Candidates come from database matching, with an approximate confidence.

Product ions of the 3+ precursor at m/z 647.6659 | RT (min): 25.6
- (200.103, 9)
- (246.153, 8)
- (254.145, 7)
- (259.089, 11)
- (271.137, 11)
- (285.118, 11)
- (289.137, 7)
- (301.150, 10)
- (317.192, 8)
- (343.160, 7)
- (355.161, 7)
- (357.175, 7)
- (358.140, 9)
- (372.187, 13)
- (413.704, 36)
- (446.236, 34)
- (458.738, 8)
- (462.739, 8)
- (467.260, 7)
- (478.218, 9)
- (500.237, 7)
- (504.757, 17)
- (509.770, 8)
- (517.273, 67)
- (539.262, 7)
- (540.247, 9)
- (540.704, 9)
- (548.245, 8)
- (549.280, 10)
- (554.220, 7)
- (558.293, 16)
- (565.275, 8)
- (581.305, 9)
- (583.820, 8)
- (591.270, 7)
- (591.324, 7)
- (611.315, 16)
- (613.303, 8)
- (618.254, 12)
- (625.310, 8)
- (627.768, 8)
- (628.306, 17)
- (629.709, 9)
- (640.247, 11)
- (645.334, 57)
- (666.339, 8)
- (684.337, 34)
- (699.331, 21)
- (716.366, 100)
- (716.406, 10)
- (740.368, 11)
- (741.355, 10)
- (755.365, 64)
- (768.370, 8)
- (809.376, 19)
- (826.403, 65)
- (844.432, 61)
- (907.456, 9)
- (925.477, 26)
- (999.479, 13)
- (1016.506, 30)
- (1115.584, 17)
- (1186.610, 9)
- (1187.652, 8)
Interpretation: AQIDQQAAVTAQAQAEAAR
Match confidence: very high, 99%
Modifications: none | Theoretical neutral mass: 1939.9712 Da | Mass error: +2.4 ppm | Matched intensity: 71% | Bond coverage: 12 of 18 | Protein: RND family efflux transporter, MFP subunit (CCNA_03300, A0A0H3CC02) | Observed mass: 1939.976 Da
Interpreted peaks:
- y7, 716.366
- y5, 517.273
- b8, 826.403
- b7, 755.365
- y8, 844.432
- y6, 645.334
- y8-H2O++, 413.704
- y4, 446.236
- b6, 684.337
- y10, 1016.506
- b9, 925.477
- y7-NH3, 699.331
- b8-NH3, 809.376
- y11, 1115.584
- y6-NH3, 628.306
- y11++, 558.293
- internal TAQA, 372.187
- y10-NH3, 999.479
- internal QAA, 271.137
- internal TAQ, 301.150
- y11-H2O++, 549.280
- b2, 200.103
- b9-H2O, 907.456
- y12, 1186.610
- y2, 246.153
- y3, 317.192
- y5-NH3, 500.237
- internal AEAA, 343.160
- internal QID, 357.175

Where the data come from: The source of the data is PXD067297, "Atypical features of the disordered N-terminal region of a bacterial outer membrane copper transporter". The sample comes from Caulobacter vibrioides NA1000. Experimental condition: strain: NA1000; medium: PYE. Peptides were generated by digestion with trypsin. Spectra were acquired on timsTOF Pro.